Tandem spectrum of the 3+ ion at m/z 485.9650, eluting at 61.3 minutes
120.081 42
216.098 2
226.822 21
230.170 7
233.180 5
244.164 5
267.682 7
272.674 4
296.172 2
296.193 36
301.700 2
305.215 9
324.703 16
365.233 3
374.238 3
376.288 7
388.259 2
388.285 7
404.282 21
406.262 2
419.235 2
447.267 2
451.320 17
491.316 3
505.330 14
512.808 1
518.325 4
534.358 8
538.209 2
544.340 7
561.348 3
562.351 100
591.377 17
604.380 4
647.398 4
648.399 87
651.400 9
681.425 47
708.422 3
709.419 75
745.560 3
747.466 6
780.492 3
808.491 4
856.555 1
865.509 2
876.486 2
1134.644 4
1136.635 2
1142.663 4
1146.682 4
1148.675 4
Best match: (tmtpro)-VTGFVGGT(-h2o)K(tmtpro)
Probability correct: 90%
Runners-up: none close
Modifications: a TMTpro tag on the N-terminus, dehydration on T8 and a TMTpro tag on K9 | Elemental formula: C55[13C]14H112N12[15N]4O17 | Calculated monoisotopic mass: 1454.8742 Da | Precursor mass error: -0.7 ppm | Explained intensity: 81% | Backbone bonds with an ion: 8 of 8 | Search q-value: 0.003 | Protein: Transcription termination/antitermination protein NusG (nusG, Q6MJ02) | Location: 85-93 | Species: Bdellovibrio bacteriovorus | Neutral mass: 1454.873 Da | Order not fixed by the main ion series: none
Peaks accounted for: 120.081 imm. F, 267.682 y2^2, 296.193 y3^2, 305.215 intact tag, 324.703 y4^2, 365.233 y5-H2O^2, 374.238 y5^2, 376.288 a1, 404.282 b1, 451.320 y1, 505.330 b2, 534.358 y2, 544.340 b3-H2O, 562.351 b3, 591.377 y3, 648.399 y4, 681.425 a4, 709.419 b4, 747.466 y5, 780.492 a5, 808.491 b5, 865.509 b6

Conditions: Enzymatic digestion was performed using trypsin. Acquisition was done on Orbitrap Fusion Lumos.